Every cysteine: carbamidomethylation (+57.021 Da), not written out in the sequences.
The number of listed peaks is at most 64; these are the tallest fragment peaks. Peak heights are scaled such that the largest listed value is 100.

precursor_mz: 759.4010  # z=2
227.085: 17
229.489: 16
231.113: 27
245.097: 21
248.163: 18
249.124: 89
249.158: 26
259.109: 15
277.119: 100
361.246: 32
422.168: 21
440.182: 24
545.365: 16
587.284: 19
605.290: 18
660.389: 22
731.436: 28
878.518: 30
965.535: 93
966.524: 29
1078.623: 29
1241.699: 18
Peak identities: 248.163 (y_2); 249.124 (a_2); 259.109 (b_2-H2O); 277.119 (b_2); 361.246 (y_3); 422.168 (b_3-H2O); 440.182 (b_3); 545.365 (y_5); 660.389 (y_6); 731.436 (y_7); 878.518 (y_8); 965.535 (y_9); 1078.623 (y_10); 1241.699 (y_11)
Proposed peptide: EFYLSFADALLTK, secure, 99%
Mods: none | Calculated mass: 1516.7813 Da | Mass error: +4.0 ppm | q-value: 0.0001 | Order not fixed by the main ion series: E1-F2, A9-L10, T12-K13

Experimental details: Recorded for this sample: organism: Plasmodium falciparum; strain: NF54; extract: streptavidin pull-down of biotinylated proteins; method: nanoLC-MS/MS Orbitrap Exploris 480 DDA positive mode. The protease used was trypsin. Fragmentation used: HCD.